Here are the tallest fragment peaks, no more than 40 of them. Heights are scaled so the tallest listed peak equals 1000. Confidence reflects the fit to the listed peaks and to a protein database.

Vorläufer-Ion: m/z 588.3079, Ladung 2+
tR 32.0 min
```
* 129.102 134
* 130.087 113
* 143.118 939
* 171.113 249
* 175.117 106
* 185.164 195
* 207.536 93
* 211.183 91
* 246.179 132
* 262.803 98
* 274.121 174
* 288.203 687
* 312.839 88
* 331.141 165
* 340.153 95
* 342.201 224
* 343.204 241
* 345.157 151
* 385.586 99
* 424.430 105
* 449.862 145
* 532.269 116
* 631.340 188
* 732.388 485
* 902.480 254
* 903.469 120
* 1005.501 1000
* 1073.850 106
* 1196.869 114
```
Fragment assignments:
| m/z | ion |
|---|---|
| 175.117 | y1 +R |
| 288.203 | y2 +I |
| 532.269 | y4 +ED |
| 631.340 | y5 +V |
| 732.388 | y6 +T |
| 1005.501 | y9 +CGL |
| 171.113 | b2 +AV |
| 274.121 | b3 +C |
| 331.141 | b4 +G |
| 143.118 | a2 |
Peptide call: AVCGLTVEDIR (almost certain)
Modifications: none
Precursor mass error: -0.3 ppm
Intensity explained: 61%
Measured neutral mass: 1174.601 Da

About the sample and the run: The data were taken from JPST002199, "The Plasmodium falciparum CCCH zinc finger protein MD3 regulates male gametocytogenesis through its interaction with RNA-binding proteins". Proteolysis: trypsin. How were the ions fragmented? By HCD.